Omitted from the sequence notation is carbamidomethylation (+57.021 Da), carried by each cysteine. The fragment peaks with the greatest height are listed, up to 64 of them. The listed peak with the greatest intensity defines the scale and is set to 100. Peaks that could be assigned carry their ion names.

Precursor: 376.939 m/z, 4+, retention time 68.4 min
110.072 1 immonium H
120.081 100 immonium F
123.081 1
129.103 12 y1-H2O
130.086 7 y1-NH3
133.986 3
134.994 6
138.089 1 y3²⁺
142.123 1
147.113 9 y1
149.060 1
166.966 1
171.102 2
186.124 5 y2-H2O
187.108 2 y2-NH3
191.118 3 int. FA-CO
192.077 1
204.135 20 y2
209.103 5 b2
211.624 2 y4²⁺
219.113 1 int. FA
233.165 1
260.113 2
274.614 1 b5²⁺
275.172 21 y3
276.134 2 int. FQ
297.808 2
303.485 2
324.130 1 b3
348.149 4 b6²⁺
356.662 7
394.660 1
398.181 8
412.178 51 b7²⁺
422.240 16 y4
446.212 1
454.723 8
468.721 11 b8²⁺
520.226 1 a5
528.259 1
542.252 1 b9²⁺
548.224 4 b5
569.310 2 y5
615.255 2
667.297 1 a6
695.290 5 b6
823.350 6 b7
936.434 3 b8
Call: AHDSHFQIFFAGK
Confidence in the match: 0.99
Mods: none; Formula: C71H97N19O18; Monoisotopic mass: 1503.7259 Da; Matched intensity: 85%; Bond coverage: 10 of 12; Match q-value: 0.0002; Taxon: Pristionchus pacificus; Measured neutral mass: 1503.727 Da; Residues whose order the peaks leave open: A1-H2, S4-H5

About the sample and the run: Species in the dataset: Caenorhabditis briggsae and Pristionchus pacificus. The proteins had been digested by trypsin. Instrument: Q Exactive Plus (fragmentation by HCD).